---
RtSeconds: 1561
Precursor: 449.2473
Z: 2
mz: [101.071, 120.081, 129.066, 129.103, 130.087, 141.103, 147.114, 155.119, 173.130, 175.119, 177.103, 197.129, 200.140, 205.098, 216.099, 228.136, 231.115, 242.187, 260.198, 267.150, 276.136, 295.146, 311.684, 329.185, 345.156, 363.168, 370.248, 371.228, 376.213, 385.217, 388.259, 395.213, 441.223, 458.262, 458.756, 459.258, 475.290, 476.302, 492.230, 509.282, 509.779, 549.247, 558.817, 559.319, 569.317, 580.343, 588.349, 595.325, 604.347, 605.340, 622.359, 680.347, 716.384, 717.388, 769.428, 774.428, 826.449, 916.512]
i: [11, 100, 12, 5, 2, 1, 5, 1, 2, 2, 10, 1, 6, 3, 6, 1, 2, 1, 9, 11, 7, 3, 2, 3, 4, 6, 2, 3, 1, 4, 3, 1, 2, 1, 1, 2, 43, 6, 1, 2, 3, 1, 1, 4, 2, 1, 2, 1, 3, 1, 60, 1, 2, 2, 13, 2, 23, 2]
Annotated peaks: a2 101.071; imm F 120.081; b2 129.066; y1-H2O 129.103; y1-NH3 130.087; y1 147.114; internal GF-CO 177.103; internal GF 205.098; internal SQ 216.099; y2-H2O 242.187; y2 260.198; internal FF-CO 267.150; b3 276.136; internal FF 295.146; y5(2+) 311.684; internal SQL 329.185; internal FSQ-H2O 345.156; internal FSQ 363.168; y3-H2O 370.248; y3-NH3 371.228; y6-H2O(2+) 376.213; y6(2+) 385.217; y3 388.259; y4-NH3 458.262; y4 475.290; b5-H2O 492.230; y5-H2O 604.347; y5 622.359; y6 769.428; y7 826.449
Possible sequences:
#1 AGFFSQLK (confidence 99%)
Formula: C43H64N10O11
Residues whose order the peaks leave open: none

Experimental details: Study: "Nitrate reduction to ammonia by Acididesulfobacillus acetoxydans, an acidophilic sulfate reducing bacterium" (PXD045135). Organism(s): Acididesulfobacillus acetoxydans. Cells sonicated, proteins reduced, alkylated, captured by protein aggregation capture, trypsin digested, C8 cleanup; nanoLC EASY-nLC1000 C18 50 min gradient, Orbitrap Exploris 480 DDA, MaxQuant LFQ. Conditions of this sample: strain: DSM 29876; material: cells; medium: anoxic basal medium with glycerol and yeast extract; time: mid-exponential phase; treatment: sulfate as electron acceptor (20 mM sulfate). The proteins underwent trypsin digestion. Mass spectrometer: Orbitrap Exploris 480. Fragmentation method: HCD.